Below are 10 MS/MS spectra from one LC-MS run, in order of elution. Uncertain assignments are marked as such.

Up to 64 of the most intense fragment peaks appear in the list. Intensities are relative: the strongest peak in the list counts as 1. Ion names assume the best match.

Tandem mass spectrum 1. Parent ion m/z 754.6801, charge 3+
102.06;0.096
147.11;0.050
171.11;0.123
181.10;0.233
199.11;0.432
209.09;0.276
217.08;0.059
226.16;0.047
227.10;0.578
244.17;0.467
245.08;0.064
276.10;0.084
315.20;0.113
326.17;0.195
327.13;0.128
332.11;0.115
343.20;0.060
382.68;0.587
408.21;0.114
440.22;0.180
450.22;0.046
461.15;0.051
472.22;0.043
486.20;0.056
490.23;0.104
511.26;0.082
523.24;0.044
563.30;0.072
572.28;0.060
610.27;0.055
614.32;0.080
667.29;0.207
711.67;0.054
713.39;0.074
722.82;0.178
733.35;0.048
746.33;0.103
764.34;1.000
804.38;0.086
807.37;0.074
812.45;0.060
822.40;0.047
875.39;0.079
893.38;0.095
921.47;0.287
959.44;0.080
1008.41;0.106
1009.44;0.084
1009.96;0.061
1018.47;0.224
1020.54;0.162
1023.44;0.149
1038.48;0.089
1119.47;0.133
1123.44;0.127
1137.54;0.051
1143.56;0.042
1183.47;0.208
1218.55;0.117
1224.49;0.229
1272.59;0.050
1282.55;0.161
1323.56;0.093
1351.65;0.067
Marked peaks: y1 +K (147.11); y4 +SSS (408.21); y5 +D (523.24); y6 +S (610.27); y7 +G (667.29); y8 +P (764.34); y8++ (382.68); y9 +E (893.38); y10 +D (1008.41); y11 +D (1123.44); y12 +T (1224.49); y13 +V (1323.56); y15++ +K[Carbamidomethyl]V (804.38); y19++ (1018.47); y20+++ +P (711.67); b2 +EP (227.10); y8-H2O (746.33); y19-NH3++ (1009.96); b2-H2O (209.09); b7-H2O (822.40); b8-H2O (921.47); b9-H2O (1020.54); b12-H2O (1351.65); a1 (102.06); a2 (199.11); internal-TD (217.08); internal-DE (245.08); internal-TDD (332.11); internal-TDDE (461.15); internal-PTTEK[Carbamidomethyl] (614.32); internal-PTTEK[Carbamidomethyl]V (713.39)
Call: EPPTTEK[Carbamidomethyl]VVTDDEPGSDSSSK (70%)

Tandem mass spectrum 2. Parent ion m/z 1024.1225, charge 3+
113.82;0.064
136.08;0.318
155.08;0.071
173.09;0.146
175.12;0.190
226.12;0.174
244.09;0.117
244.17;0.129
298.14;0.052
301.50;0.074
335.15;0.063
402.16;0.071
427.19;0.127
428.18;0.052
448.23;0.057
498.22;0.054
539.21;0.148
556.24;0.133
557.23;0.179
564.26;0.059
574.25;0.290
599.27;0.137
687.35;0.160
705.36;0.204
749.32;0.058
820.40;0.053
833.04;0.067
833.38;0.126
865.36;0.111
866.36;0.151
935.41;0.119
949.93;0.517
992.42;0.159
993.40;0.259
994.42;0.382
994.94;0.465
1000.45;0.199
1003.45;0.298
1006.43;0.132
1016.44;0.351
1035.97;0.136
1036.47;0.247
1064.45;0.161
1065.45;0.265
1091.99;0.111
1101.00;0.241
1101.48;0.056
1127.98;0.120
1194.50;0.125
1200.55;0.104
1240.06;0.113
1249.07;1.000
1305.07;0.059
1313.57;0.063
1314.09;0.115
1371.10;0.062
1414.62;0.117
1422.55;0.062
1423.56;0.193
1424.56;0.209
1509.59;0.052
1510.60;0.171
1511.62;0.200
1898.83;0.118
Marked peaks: y2 +PK (244.17); y6 (705.36); y7 +N[Deamidated] (820.40); y17 (1898.83); y17++ (949.93); y18++ +T (1000.45); y19++ +A (1035.97); y22++ +AEE (1200.55); y23++ +P (1249.07); y24++ +E (1313.57); b2 +AT (173.09); b6 (574.25); y6-H2O (687.35); y20-NH3++ (1091.99); y23-H2O++ (1240.06); y24-NH3++ (1305.07); b2-H2O (155.08); b3-H2O (226.12); b5-H2O (427.19); b5-NH3 (428.18); b6-H2O (556.24); b6-NH3 (557.23); internal-EPA (298.14); internal-ASNE (402.16); internal-PAEEAT (599.27); y19++ isotope (1036.47)
Call: ATASNEPAEEATPEQGDEGTHKN[Deamidated]GEQFPK (85%)
Matched intensity: 44%; Backbone bonds with an ion: 10 of 28

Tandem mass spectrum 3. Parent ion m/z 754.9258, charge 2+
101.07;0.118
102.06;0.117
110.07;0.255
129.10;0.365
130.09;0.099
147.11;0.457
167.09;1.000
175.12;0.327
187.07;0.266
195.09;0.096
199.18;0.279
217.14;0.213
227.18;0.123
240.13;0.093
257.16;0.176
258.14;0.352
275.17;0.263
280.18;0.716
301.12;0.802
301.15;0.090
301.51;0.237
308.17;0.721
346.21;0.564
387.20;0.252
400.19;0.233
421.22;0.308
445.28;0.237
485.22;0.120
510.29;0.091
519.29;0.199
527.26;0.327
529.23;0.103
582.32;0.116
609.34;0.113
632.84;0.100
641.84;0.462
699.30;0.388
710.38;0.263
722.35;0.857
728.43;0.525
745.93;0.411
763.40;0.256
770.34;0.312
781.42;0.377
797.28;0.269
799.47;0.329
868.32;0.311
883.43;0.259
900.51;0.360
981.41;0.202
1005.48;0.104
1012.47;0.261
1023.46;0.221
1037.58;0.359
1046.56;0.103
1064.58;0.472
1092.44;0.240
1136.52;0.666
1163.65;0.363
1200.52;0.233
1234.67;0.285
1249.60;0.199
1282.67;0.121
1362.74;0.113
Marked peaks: y1 +K (147.11); y2 +Q (275.17); y3 +A (346.21); y4 +V (445.28); y7 +PSV (728.43); y8 +A (799.47); y9 +T (900.51); y10 +H (1037.58); y10++ (519.29); y13 +SGT (1282.67); y13++ (641.84); b2 +LL (227.18); b6 (609.34); b7 +T (710.38); b8 +A (781.42); b11 +PSV (1064.58); b12 +V (1163.65); b12++ (582.32); b13 +A (1234.67); b14 +Q (1362.74); y1-H2O (129.10); y1-NH3 (130.09); y2-H2O (257.16); y2-NH3 (258.14); y10-H2O++ (510.29); y13-H2O++ (632.84); b8-H2O (763.40); b11-H2O (1046.56); a2 (199.18); parent-H2O++ (745.93); Imm-Q (101.07); Imm-H (110.07)
Call: LLSGTHTAPSVVAQK (99%)
Matched intensity: 45%; Backbone bonds with an ion: 9 of 14

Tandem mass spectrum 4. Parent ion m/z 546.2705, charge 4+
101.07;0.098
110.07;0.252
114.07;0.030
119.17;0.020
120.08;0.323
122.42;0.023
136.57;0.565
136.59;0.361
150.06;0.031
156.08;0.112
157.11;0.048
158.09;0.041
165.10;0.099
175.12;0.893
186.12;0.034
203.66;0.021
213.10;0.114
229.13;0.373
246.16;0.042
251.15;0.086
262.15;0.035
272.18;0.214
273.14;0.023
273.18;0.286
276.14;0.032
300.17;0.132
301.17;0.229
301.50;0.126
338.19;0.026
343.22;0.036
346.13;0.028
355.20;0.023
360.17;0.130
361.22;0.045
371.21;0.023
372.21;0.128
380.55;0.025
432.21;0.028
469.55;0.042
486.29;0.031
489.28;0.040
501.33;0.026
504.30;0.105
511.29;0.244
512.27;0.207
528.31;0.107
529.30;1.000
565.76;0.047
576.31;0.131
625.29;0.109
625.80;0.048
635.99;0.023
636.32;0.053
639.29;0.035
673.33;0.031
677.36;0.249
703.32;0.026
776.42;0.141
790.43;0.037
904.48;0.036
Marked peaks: y1 +R (175.12); y2 +S (262.15); y3 +V (361.22); y4 +Q (489.28); y5 +S (576.31); y6 +T (677.36); y7 +V (776.42); y8 +Q (904.48); y16+++ (635.99); b2 +FQ (276.14); b10++ (639.29); b11++ +Q (703.32); y1-H2O (157.11); y1-NH3 (158.09); y9-H2O++ (512.27); Imm-Q (101.07); Imm-H (110.07); Imm-F (120.08); y16+++ isotope (636.32)
Call: FQHLSHFDQHQVTSQVSR as its M+1 isotope (99%)
Matched intensity: 34%; Backbone bonds with an ion: 9 of 17

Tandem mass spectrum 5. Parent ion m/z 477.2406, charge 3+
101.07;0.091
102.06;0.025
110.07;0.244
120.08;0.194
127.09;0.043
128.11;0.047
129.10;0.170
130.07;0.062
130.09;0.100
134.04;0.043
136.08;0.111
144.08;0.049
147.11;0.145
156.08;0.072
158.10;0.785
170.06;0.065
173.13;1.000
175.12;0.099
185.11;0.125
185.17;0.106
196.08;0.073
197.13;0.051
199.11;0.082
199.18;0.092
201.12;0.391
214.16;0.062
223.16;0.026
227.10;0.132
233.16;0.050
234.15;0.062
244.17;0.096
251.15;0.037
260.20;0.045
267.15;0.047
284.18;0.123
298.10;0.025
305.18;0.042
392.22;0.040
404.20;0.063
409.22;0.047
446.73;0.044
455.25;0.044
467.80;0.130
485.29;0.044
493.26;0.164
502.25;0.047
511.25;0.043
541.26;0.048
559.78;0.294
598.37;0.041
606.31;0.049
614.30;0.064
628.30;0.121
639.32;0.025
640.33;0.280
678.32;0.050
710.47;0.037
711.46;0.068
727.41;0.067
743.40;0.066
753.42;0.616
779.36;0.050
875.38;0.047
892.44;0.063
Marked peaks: y1 +K (147.11); y2 +P (244.17); y3 +C[Carbamidomethyl] (404.20); y4 +H (541.26); y5 +H (678.32); y6 +T (779.36); y7 +I (892.44); y7++ (446.73); y8++ +E (511.25); y9++ +P (559.78); b3 +[Delta:H(2)C(2)]-WVP (409.22); y1-H2O (129.10); y1-NH3 (130.09); a1 (185.11); a2 (284.18); Imm-E (102.06); Imm-H (110.07)
Call: [Delta:H(2)C(2)]-WVPEITHHC[Carbamidomethyl]PK (85%)
Matched intensity: 23%; Backbone bonds with an ion: 9 of 10

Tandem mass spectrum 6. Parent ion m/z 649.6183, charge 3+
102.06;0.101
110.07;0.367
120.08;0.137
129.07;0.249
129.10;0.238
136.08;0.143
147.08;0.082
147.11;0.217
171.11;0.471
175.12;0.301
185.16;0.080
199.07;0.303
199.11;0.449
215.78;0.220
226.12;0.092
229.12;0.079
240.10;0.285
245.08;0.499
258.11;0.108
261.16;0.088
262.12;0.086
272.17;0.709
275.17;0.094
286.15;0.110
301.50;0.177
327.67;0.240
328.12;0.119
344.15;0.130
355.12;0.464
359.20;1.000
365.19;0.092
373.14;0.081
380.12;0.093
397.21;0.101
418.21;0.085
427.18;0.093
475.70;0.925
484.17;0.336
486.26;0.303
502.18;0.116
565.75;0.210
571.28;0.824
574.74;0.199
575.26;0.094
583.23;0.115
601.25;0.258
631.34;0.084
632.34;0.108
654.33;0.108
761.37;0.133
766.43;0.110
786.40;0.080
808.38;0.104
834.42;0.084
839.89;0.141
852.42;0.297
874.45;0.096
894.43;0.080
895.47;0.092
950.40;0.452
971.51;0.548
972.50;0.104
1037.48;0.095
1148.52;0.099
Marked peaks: y1 +R (175.12); y3 +PS (359.20); y5 +PD (571.28); y5++ (286.15); y7++ +TT[Phospho] (427.18); y8 +P (950.40); y8++ (475.70); y10 +PT (1148.52); y10++ (574.74); b2 +EQ (258.11); b3 +D (373.14); b4 +E (502.18); b5 +V (601.25); y6-H3PO4 (654.33); y6-H3PO4++ (327.67); y8-H3PO4 (852.42); y10-H2O++ (565.75); b2-H2O (240.10); b3-H2O (355.12); b4-H2O (484.17); b5-H2O (583.23); a1 (102.06); internal-PT-CO (171.11); internal-PT (199.11); internal-EV (229.12); internal-DE (245.08); internal-DEV (344.15); internal-PTT[Phospho] (380.12); internal-PTPT (397.21)
Call: EQDEVPTPTPTT[Phospho]PDPSR (98%)
Matched intensity: 59%; Backbone bonds with an ion: 10 of 16

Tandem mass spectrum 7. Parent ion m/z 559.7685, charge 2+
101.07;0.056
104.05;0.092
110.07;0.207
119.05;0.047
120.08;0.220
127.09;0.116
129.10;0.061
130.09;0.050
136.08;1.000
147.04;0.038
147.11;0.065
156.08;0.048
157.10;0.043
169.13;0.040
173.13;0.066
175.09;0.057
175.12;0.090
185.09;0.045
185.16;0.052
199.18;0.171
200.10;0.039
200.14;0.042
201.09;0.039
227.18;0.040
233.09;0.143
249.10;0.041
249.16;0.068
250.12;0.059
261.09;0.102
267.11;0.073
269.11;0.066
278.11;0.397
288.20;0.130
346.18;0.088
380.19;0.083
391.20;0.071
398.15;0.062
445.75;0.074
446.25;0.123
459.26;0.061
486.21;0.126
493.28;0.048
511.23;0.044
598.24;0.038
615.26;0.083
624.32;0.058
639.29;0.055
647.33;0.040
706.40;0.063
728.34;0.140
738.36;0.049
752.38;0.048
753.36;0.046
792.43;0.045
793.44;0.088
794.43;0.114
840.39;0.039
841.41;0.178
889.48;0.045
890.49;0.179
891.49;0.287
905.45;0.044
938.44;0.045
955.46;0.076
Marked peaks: y4 (486.21); y5 +E (615.26); y6 +L (728.34); y8 +NL (955.46); b2 +YN (278.11); b3 +L (391.20); y2-H2O (200.10); y2-NH3 (201.09); y8-NH3 (938.44); b2-NH3 (261.09); b6-H2O (752.38); b6-NH3 (753.36); a2 (250.12); internal-LL-CO (199.18); internal-LL (227.18); internal-EH-H2O (249.10); internal-EH (267.11); internal-HM (269.11); internal-LEH (380.19); internal-EHM (398.15); internal-LLEH (493.28); internal-LEHM (511.23); Imm-Q (101.07); Imm-M (104.05); Imm-H (110.07); Imm-Y (136.08)
Call: YNLLEHMQA (99%)
Matched intensity: 51%; Backbone bonds with an ion: 5 of 8

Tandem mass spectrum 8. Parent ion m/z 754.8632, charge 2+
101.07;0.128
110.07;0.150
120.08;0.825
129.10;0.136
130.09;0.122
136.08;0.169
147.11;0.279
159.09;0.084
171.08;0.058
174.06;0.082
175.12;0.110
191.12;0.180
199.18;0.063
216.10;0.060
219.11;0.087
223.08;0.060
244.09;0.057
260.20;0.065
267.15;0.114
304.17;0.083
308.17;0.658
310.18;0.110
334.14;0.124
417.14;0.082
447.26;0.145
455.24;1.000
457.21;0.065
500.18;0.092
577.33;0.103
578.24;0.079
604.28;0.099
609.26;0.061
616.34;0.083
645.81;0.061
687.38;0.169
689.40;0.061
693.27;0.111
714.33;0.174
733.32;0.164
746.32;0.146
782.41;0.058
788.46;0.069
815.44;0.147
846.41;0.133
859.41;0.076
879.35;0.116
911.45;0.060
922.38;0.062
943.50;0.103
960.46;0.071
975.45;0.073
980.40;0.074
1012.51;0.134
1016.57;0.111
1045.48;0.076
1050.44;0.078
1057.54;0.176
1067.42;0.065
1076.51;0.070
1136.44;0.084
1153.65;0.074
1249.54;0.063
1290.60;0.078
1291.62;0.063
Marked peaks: y1 +K (147.11); y2 +I (260.20); y8 (1012.51); y10 +DY (1290.60); y10++ (645.81); b2 +AF (219.11); b3 +D (334.14); b9 (1136.44); b10 +L (1249.54); y1-H2O (129.10); y1-NH3 (130.09); a2 (191.12); Imm-H (110.07); Imm-F (120.08); Imm-Y (136.08)
Call: AFDYNC[Carbamidomethyl]HLDLIK (99%)
Matched intensity: 30%; Backbone bonds with an ion: 6 of 11

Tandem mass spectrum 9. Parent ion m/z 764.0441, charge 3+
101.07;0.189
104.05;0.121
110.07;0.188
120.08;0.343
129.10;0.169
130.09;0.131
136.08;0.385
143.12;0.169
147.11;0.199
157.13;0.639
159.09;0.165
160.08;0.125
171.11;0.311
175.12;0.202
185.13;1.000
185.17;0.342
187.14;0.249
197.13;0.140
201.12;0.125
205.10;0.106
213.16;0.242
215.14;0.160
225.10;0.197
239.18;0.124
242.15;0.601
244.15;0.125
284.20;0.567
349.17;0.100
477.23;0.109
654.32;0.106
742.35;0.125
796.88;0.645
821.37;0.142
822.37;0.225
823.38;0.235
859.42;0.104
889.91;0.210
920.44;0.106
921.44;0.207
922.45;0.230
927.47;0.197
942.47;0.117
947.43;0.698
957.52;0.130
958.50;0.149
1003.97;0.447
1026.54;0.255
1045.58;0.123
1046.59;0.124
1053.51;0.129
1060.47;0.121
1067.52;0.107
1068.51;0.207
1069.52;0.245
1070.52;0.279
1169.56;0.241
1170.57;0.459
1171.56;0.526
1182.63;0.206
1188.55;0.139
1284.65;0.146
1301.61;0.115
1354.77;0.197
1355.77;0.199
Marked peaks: y1 +K (147.11); y3 +SD (349.17); y4 +Q (477.23); y8 (1060.47); y9 +Q (1188.55); y10 +L (1301.61); y13++ +PGH (796.88); y15++ +GE (889.91); y16++ +N[Deamidated] (947.43); y17++ +L (1003.97); y18++ +V (1053.51); b2 +AL (185.13); b3 +V (284.20); y1-H2O (129.10); y1-NH3 (130.09); a2 (157.13); Imm-Q (101.07); Imm-H (110.07); Imm-F (120.08); Imm-Y (136.08)
Call: ALVLN[Deamidated]GEPGHLQFYC[Carbamidomethyl]LQSDK (99%)
Matched intensity: 42%; Backbone bonds with an ion: 11 of 19

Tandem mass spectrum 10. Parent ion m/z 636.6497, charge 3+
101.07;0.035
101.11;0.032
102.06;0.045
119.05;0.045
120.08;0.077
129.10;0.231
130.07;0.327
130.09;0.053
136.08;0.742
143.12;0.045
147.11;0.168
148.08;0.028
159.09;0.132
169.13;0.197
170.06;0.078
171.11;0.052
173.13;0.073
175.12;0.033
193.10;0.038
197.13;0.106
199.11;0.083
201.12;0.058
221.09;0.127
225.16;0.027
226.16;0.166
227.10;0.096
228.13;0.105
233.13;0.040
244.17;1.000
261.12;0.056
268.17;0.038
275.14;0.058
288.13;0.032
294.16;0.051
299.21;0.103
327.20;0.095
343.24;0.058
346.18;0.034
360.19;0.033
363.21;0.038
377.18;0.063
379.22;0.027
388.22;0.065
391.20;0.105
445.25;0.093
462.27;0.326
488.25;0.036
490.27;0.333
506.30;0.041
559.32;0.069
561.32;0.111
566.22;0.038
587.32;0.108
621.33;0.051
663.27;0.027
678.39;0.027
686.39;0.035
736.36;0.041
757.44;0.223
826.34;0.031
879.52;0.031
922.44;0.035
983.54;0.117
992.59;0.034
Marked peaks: y1 +R (175.12); y4 +PW[Trp->Kynurenin]V (561.32); y6 +PV (757.44); y6++ (379.22); y8 +PE (983.54); b2 +WT (288.13); b4 +YD (566.22); b5 +P (663.27); b6 +Y (826.34); internal-PYV (360.19); Imm-E (102.06); Imm-Y (136.08); Imm-W (159.09)
Call: WTYDPYVPEPVPW[Trp->Kynurenin]VR (70%)

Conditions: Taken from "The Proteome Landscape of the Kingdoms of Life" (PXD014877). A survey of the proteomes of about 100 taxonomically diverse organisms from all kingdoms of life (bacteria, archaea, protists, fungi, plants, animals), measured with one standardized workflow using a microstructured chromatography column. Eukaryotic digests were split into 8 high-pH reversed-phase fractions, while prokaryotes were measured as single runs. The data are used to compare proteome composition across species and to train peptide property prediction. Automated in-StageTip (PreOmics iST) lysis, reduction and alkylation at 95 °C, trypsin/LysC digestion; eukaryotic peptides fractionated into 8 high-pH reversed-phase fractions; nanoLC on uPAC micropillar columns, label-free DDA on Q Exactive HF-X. Sample details: organism: Gallus gallus; fraction: high-pH fraction 7. Peptides were produced with trypsin as the protease. The technique used to fragment the peptides was HCD.